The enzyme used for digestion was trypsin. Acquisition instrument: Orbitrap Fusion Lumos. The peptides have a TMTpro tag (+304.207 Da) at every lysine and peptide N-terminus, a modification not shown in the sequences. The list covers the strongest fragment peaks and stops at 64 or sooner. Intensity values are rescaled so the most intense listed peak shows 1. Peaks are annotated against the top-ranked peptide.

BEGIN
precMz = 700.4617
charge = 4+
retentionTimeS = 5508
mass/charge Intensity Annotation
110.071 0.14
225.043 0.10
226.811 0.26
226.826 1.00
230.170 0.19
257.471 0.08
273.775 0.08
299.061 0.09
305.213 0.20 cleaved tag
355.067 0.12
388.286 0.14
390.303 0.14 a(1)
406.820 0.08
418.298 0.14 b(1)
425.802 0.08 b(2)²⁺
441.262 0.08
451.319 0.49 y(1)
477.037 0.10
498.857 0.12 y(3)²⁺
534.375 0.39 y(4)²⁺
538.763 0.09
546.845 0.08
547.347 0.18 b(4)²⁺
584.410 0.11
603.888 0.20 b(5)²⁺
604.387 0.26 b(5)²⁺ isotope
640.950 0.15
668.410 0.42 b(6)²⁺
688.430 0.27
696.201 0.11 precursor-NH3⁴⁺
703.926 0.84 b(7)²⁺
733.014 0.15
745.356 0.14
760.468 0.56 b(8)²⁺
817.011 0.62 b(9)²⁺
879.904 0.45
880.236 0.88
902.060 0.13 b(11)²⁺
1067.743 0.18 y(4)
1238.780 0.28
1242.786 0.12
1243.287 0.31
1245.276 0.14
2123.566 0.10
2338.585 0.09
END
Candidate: LKENLEALLVALKK
Probability: 99%
Monoisotopic mass: 2797.8151 Da
Precursor mass error: +0.9 ppm
Cleavages seen: 11 of 13
Neutral mass: 2797.818 Da
Residues the ladder does not order: E3-N4, L12-K13